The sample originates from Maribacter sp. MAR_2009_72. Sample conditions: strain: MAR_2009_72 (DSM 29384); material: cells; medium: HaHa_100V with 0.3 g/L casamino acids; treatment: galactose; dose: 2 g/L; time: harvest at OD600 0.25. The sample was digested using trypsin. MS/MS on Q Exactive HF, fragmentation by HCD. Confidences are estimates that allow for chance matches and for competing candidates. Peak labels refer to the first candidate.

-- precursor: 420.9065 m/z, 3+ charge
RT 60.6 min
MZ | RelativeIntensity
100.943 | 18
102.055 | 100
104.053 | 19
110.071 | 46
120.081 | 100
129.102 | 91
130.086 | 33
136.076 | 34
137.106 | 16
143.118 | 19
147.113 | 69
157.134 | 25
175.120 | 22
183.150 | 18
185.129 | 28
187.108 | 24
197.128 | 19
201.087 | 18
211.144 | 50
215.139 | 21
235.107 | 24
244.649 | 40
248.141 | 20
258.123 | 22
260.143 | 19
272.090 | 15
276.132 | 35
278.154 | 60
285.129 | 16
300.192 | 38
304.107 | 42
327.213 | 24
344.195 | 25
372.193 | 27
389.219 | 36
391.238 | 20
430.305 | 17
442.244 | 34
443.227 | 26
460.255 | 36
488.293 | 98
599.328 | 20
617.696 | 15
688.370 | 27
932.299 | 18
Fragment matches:
immonium E	102.06
immonium M	104.05
immonium F	120.08
y1-H2O	129.10
y1-NH3	130.09
y1	147.11
internal IA-CO	157.13
internal PL-CO	183.15
internal IA	185.13
internal AE	201.09
internal PL	211.14
y4++	244.65
a2	248.14
b2-H2O	258.12
y2-H2O	260.14
b2	276.13
y2	278.15
b3-NH3	372.19
b3	389.22
y3	391.24
b4-H2O	442.24
b4-NH3	443.23
b4	460.26
y4	488.29
y5-H2O	599.33
y6	688.37
Best candidate: QFIALAEPLMK - confident
PTMs: none | Chemical formula: C59H97N13O15S | Explained intensity: 70% | Backbone bonds with an ion: 8 of 10 | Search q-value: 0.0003 | Measured neutral mass: 1259.698 Da | Residues the ladder does not order: Q1-F2, A6-E7